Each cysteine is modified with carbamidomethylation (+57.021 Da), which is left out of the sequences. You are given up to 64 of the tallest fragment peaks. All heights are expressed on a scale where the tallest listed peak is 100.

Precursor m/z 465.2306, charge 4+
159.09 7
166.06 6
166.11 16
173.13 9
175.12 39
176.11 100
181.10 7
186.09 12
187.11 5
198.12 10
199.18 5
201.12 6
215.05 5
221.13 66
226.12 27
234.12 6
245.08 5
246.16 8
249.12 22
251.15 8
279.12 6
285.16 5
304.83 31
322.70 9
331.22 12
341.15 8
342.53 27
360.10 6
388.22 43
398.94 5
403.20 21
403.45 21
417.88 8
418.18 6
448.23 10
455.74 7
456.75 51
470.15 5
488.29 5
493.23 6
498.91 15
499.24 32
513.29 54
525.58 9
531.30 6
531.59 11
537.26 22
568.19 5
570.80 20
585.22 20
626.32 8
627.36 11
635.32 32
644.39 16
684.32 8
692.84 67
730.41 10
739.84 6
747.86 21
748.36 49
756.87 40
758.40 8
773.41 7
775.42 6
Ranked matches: {"FTPQDEDIHMAIERR": 0.99}
Precursor mass error: +5.0 ppm; Matched intensity: 71%; Cleavages seen: 11 of 14; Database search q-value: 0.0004; Species: Candidatus Nitrospira; Observed mass: 1856.893 Da; Residues whose order the peaks leave open: F1-T2, A11-E13
Assignments:
  692.84 y11++
  221.13 a2
  513.29 y8++
  456.75 y7++
  748.36 y12-NH3++
  388.22 y6++
  756.87 y12++
  175.12 y1
  635.32 y10++
  304.83 y7+++
  342.53 y8+++
  226.12 int PQ
  249.12 b2
  537.26 y13+++
  747.86 y12-H2O++
  403.20 y13++++
  403.45 y13++++ M+1
  570.80 y9++
  585.22 int PQDED
  166.11 y2++
  644.39 y5
  331.22 y2
  627.36 y5-NH3
  198.12 int PQ-CO
  448.23 y7-NH3++
  322.70 y5++
  684.32 y11-NH3++
  341.15 int PQD
  251.15 int IH
  626.32 y10-H2O++
  758.40 y6-NH3
  360.10 int DED
  775.42 y6
  245.08 int DE

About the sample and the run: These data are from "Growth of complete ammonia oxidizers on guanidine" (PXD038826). The analysed material came from Candidatus Nitrospira inopinata. The sample was digested using trypsin. Mass spectrometer Q Exactive HF, fragmentation HCD.